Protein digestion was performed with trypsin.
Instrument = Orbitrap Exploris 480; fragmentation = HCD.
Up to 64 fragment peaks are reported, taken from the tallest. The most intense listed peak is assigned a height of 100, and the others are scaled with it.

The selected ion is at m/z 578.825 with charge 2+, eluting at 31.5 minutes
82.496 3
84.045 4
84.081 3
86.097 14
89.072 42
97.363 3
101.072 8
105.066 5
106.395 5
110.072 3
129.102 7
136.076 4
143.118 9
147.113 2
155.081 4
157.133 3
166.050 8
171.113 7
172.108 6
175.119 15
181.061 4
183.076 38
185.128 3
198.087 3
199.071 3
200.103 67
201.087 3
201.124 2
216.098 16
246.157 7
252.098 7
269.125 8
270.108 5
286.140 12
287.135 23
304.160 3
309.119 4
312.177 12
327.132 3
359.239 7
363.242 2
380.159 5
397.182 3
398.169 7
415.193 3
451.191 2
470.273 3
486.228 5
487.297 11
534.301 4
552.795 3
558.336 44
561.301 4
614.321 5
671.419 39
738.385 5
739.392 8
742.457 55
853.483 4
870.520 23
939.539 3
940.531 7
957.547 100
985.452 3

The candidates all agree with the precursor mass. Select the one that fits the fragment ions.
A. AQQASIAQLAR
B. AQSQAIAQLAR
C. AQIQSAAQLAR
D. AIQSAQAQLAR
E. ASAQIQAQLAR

AQSQAIAQLAR, option B.

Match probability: 99%
Matched peaks: 175.12: y1, 246.16: y2, 359.24: y3, 487.30: y4, 558.34: y5, 671.42: y6, 742.46: y7, 870.52: y8, 957.55: y9, 200.10: b2, 287.14: b3, 415.19: b4, 486.23: b5, 470.27: y4-NH3, 853.48: y8-NH3, 939.54: y9-H2O, 534.30: y10-H2O^2+, 183.08: b2-NH3, 269.13: b3-H2O, 270.11: b3-NH3, 397.18: b4-H2O, 398.17: b4-NH3, 172.11: a2, 157.13: internal-AI-CO, 185.13: internal-AI, 198.09: internal-QS-H2O, 216.10: internal-QS, 84.05: Imm-Q-NH3, 86.10: Imm-L/I, 101.07: Imm-Q